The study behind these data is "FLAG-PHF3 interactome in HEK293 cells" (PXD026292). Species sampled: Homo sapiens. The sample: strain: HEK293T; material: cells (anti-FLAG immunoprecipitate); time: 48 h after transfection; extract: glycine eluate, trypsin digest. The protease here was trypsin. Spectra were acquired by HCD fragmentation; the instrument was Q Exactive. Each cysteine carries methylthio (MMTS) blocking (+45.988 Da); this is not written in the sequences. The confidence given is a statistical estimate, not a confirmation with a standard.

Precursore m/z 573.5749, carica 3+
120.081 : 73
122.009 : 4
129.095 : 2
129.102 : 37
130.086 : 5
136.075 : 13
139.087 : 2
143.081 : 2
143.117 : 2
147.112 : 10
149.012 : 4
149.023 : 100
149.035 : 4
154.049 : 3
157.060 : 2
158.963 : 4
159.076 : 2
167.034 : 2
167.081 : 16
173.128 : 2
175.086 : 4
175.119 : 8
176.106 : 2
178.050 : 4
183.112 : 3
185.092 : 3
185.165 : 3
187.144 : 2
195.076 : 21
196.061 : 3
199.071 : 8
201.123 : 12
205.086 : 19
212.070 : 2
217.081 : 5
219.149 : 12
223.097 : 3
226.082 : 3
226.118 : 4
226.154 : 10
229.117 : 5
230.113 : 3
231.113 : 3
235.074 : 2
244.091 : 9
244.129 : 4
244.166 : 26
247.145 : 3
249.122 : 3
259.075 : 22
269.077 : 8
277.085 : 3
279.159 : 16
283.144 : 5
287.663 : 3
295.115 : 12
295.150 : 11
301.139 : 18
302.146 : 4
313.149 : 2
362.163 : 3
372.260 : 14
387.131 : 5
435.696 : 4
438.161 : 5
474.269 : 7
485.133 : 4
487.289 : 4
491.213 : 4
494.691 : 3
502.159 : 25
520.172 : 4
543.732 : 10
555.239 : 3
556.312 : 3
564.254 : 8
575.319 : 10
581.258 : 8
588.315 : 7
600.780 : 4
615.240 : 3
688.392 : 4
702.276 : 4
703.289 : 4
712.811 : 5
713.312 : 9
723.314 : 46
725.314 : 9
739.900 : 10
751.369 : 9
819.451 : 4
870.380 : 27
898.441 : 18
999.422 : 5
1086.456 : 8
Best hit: EM(+15.99)QDLSEFCSDKPK - 99%
Monoisotopic mass: 1717.6997 Da | Error: +1.8 ppm | Explained intensity: 42% | Backbone bonds with an ion: 11 of 13 | Taxon: Homo sapiens | Order not shown by the fragments: E1-M2, Q3-D4
Peak annotations: Imm-F (120.08) | y6 (723.31) | y1-H2O (129.10) | y7 (870.38) | y2 (244.17) | b4-H2O (502.16) | b2-H2O (259.08) | y3 (372.26) | y2-H2O (226.15) | y9++ (543.73) | y1 (147.11) | y12-NH3++ (713.31) | y9 (1086.46) | y12-H2O++ (712.81) | b3-H2O (387.13) | y8 (999.42) | y1-NH3 (130.09) | y4 (487.29) | y8-H2O++ (491.21) | b6-H2O (702.28) | b4 (520.17) | y7++ (435.70) | b2 (277.09) | y5-H2O (556.31) | b5-H2O (615.24) | y5++ (287.66) | y6++ (362.16)